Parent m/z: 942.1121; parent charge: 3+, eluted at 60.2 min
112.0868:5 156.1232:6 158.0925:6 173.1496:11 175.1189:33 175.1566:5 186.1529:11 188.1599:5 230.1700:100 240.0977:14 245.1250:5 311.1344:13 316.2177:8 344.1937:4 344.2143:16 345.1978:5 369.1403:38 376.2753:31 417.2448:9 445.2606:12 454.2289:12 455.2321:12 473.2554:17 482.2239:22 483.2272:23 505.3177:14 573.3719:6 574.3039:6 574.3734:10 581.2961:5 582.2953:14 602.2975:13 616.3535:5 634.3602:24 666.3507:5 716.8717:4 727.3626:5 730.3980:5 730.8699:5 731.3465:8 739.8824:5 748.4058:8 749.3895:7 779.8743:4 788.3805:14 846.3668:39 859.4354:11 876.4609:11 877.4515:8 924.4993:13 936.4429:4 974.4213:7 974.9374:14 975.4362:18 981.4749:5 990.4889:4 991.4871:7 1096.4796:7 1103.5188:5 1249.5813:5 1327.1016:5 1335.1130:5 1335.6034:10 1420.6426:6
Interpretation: [TMT6plex]-NEEEDQK[TMT6plex]EDEEDQNEEK[TMT6plex]
Match confidence: 99%
Molecular formula: C106[13C]12H185N26[15N]3O50 | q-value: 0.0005 | Organism: Homo sapiens | Neutral mass: 2823.314 Da
Fragment ions: y1 (376.28) | y2 (505.32) | y3 (634.36) | y4 (748.41) | y5 (876.46) | y6 (991.49) | y8 (1249.58) | b1 (344.21) | b2 (473.26) | b3 (602.30) | b4 (731.35) | b5 (846.37) | b6 (974.42) | b7^2+ (666.35) | b8^2+ (730.87) | b9^2+ (788.38) | b12^2+ (974.94) | y3-18 (616.35) | y4-18 (730.40) | y5-17 (859.44) | y12-17^2+ (981.47) | b9-17^2+ (779.87) | a1 (316.22) | a2 (445.26) | a3 (574.30) | precursor-17^3+ (936.44) | intact tag (230.17) | b12^2+ iso1 (975.44)

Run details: Sample from Homo sapiens. Sample conditions: strain: KKU-055; material: biliary tract cancer cells; extract: whole proteome. Digest: trypsin. Data were collected on Q Exactive.